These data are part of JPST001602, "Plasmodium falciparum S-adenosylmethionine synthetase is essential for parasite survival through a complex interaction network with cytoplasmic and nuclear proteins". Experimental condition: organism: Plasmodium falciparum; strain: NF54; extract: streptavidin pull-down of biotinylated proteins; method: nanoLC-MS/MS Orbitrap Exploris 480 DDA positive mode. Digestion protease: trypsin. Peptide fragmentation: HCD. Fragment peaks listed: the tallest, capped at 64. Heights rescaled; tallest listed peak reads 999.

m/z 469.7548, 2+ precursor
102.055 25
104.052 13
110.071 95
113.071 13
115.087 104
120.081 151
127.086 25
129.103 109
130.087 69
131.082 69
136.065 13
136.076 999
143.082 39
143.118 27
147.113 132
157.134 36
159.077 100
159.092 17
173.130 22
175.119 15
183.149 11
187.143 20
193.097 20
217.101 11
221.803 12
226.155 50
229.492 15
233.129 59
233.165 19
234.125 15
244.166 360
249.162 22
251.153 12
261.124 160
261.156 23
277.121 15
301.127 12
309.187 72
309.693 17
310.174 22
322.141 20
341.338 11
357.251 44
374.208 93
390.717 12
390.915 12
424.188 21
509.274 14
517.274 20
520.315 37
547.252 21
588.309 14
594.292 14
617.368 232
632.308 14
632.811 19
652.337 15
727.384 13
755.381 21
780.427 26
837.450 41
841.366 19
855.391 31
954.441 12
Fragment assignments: y1-H2O+ (129.103) | y1-NH3+ (130.087) | a2+ (131.082) | imm(Y) (136.076) | y1+ (147.113) | b2+ (159.077) | y2-H2O+ (226.155) | int. YP-CO (233.129) | y2+ (244.166) | int. YP (261.124) | y5++ (309.187) | b3+ (322.141) | y3+ (357.251) | int. PYL (374.208) | y6++ (390.717) | int. YPY (424.188) | y4+ (520.315) | y5+ (617.368) | y6+ (780.427) | y7+ (837.450)
Candidates: {"TGYPYLPK": "99%"}
Calculated monoisotopic mass: 937.4909 Da; Precursor error: +4.4 ppm; Precursor neutral mass: 937.495 Da; Order taken from the database: none